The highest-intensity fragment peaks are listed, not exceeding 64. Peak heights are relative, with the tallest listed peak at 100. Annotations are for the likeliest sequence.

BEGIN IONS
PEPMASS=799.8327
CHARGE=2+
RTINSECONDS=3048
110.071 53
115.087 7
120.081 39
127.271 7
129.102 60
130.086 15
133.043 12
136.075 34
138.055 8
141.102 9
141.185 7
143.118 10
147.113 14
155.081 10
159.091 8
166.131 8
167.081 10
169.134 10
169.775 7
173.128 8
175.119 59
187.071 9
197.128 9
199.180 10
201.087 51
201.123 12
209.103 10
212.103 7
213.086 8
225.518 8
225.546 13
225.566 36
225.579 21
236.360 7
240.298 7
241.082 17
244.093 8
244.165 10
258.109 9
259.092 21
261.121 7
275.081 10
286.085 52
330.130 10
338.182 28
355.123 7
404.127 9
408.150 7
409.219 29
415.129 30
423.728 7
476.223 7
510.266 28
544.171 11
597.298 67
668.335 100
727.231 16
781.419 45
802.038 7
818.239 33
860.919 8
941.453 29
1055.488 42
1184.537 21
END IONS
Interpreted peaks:
ion	m/z
y1 +R	175.119
y2 +Y	338.182
y3 +A	409.219
y4 +T	510.266
y5 +S	597.298
y6 +A	668.335
y7 +L	781.419
y8 +C[Carbamidomethyl]	941.453
y9 +N	1055.488
y10 +E	1184.537
b3 +C[Pyro-carbamidomethyl]AA	286.085
b4 +E	415.129
b5 +E	544.171
b7 +NC[Carbamidomethyl]	818.239
internal AE	201.087
internal EE-H2O	241.082
internal EN	244.093
internal EE	259.092
internal NC[Carbamidomethyl]	275.081
internal AEE	330.130
Imm-C(cam)	133.043
Imm-Y	136.075
Likeliest peptide: C[Pyro-carbamidomethyl]AAEENC[Carbamidomethyl]LASTAYR
Chance of being right: 0.70

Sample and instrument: The biological material was derived from Homo sapiens. Conditions of this sample: material: Achilles tendon biopsy; clinical group: acute Achilles tendon rupture; method: C18 nanoLC, Q Exactive HF, data-dependent HCD. Digestion of the proteins employed trypsin. Fragmentation type: HCD.